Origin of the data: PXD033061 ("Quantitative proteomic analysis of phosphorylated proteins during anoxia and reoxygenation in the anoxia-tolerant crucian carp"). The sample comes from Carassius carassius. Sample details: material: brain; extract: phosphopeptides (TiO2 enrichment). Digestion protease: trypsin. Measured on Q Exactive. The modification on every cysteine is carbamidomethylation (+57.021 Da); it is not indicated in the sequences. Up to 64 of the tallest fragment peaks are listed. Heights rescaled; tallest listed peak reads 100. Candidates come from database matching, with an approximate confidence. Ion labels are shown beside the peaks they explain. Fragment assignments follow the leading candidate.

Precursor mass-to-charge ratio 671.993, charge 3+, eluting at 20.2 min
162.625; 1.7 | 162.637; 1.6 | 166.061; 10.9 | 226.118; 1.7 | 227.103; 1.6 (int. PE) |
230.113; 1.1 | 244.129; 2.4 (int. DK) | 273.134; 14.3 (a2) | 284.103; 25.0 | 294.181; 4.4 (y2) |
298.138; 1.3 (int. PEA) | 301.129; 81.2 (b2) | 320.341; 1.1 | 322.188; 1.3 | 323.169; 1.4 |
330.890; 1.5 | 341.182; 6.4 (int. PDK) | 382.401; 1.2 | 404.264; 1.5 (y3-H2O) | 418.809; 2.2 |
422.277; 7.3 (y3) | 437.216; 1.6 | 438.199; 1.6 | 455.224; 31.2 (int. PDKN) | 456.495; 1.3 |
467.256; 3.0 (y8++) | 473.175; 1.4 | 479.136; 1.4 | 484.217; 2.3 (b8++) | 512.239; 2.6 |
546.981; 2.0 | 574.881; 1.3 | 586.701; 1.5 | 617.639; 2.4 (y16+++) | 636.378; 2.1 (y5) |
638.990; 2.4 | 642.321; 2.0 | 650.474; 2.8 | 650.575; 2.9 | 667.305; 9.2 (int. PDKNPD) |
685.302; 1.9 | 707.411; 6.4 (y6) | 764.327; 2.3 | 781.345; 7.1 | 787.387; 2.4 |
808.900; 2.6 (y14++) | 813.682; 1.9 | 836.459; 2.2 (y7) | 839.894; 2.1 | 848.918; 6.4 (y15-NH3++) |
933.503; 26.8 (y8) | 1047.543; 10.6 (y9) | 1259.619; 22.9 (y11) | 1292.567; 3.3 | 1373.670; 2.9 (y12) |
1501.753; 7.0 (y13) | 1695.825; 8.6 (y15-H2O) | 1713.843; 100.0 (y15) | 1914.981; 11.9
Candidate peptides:
1. YHPDKNPDNPEAVDKFK: 99%
Mods: none | Formula: C90H132N24O29 | Share of listed intensity explained: 77% | Stretches of unproven order: P7-D8, V13-D14, F16-K17